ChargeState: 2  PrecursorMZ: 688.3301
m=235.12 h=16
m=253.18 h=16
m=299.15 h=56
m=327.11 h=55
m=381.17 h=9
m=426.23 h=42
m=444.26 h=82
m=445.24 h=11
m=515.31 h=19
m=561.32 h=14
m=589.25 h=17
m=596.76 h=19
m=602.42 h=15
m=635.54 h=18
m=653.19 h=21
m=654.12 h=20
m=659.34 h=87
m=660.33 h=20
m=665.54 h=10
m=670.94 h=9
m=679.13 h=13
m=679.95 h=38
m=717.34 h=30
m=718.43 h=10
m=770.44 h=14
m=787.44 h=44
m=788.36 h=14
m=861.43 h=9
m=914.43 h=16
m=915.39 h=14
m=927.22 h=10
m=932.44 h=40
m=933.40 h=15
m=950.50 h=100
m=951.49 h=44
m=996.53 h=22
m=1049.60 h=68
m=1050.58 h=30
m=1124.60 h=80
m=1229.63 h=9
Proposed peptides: {"YYVYQGSAPAEK": "confident"}
Mods: none
Molecular formula: C64H90N14O20
Calculated mass: 1374.6456 Da
Cleavages seen: 8 of 11
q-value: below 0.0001
Source protein: Stage 0 sporulation protein A homolog (B2M23_15250, A0AAC9QWB6)
Residues: 123-134
Measured neutral mass: 1374.646 Da
Order taken from the database: P9-E11
Peak assignments:
299.15: a2+
327.11: b2+
426.23: b3+
444.26: y4+
445.24: y4+ isotope
515.31: y5+
561.32: a4+
589.25: b4+
602.42: y6+
659.34: y7+
660.33: y7+ isotope
717.34: b5+
718.43: b5+ isotope
770.44: y8-NH3+
787.44: y8+
788.36: y8+ isotope
861.43: b7+
914.43: b8-H2O+
932.44: b8+
933.40: b8+ isotope
950.50: y9+
951.49: y9+ isotope
1049.60: y10+
1050.58: y10+ isotope
1229.63: b11+

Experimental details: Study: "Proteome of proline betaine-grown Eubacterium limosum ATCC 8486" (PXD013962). The sample was obtained from Eubacterium limosum. Sample details: strain: ATCC 8486; material: cells; medium: defined medium with 50 mM proline betaine; treatment: growth substrate proline betaine. Enzyme: trypsin. The data come from Orbitrap Fusion. Fragment masses are of low resolution, good to about 0.5 m/z.